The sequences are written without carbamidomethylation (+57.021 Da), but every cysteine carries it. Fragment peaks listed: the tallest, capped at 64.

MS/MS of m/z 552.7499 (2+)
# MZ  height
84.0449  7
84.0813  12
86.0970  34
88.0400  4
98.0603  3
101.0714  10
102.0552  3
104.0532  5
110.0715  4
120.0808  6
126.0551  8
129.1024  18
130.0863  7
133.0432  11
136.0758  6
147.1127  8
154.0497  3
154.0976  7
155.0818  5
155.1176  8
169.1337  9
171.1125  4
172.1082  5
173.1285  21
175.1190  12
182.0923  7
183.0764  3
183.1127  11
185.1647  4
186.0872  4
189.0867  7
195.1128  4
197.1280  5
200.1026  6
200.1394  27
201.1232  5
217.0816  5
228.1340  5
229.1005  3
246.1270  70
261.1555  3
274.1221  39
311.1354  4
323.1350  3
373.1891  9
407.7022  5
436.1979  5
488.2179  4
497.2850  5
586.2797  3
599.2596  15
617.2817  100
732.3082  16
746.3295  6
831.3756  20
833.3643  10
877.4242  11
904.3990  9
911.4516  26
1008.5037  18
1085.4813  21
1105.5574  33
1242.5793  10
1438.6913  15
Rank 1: CLVDPGCGAR (0.90)
Chemical formula: C43H73N15O15S2 | Calculated monoisotopic mass: 1103.4852 Da | Intensity explained: 42% | Bonds covered: 4 of 9 | From protein: Phosphoribosylformylglycinamidine synthase (NEMVEDRAFT_v1g79992, A7RFF5) | Taxon: Nematostella vectensis | Residues the ladder does not order: C1-L2, P5-A9
Fragment ions: 175.1190 is y1 | 617.2817 is y6 | 732.3082 is y7 | 831.3756 is y8 | 274.1221 is b2 | 373.1891 is b3 | 488.2179 is b4 | 133.0432 is a1 | 246.1270 is a2 | 155.0818 is PG internal | 86.0970 is L/I immonium | 88.0400 is D immonium

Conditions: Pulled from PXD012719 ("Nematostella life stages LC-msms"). Species of origin: Nematostella vectensis. Proteolysis was carried out with trypsin. Source instrument: Q Exactive. Fragment m/z values are singly charged equivalents where a charge could be assigned, and as recorded otherwise.